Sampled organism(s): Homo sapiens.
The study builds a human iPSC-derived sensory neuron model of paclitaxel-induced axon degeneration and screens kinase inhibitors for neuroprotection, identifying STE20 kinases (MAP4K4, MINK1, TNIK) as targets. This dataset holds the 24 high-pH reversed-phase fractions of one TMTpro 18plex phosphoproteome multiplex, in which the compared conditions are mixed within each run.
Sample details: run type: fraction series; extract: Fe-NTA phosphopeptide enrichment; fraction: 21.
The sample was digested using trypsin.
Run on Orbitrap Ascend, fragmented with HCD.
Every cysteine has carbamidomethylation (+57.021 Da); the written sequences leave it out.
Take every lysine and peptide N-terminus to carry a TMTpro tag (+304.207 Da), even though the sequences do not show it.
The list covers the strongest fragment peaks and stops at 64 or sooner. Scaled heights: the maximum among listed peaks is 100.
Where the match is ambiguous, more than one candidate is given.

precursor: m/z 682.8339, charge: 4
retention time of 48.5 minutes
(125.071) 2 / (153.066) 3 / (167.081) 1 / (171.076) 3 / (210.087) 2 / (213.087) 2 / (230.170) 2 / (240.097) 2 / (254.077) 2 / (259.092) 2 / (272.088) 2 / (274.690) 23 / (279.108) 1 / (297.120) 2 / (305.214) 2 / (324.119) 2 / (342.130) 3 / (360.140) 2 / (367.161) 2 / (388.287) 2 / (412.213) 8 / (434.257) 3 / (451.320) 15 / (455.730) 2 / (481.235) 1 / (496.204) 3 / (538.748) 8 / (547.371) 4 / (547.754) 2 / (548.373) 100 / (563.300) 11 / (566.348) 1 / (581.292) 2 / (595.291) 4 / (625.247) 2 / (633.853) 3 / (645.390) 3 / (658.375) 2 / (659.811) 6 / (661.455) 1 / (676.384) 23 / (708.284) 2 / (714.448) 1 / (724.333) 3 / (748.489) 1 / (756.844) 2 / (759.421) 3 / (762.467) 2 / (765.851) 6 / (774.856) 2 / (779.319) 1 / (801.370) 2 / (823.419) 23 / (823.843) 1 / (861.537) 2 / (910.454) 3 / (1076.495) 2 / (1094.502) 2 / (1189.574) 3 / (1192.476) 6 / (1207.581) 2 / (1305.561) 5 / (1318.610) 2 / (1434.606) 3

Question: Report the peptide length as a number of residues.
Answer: It has 19 residues.

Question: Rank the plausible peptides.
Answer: EELM(ox)SS(ph)DLEETAGSTSIPK
Confidence: 98%

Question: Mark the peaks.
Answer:
int. EE 259.092
y2(2+) 274.690
intact tag 305.214
int. EET-H2O 342.130
int. EET 360.140
b1 434.257
y1 451.320
y2 548.373
b2 563.300
b3-H2O 658.375
y3 661.455
b3 676.384
y4 748.489
b4-CH4SO 759.421
b4 823.419
b5 910.454
b7-H3PO4 1094.502
b7 1192.476
b8-H3PO4 1207.581
b8 1305.561
b9 1434.606

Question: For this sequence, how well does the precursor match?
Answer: Taking 682.8337 as the calculated m/z, the error equals +0.2 ppm.

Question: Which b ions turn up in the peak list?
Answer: b1, b2, b3, b4, b5, b7, b8 and b9.

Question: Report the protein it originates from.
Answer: Nucleolar protein 56 (NOP56, O00567), residues 515 to 533.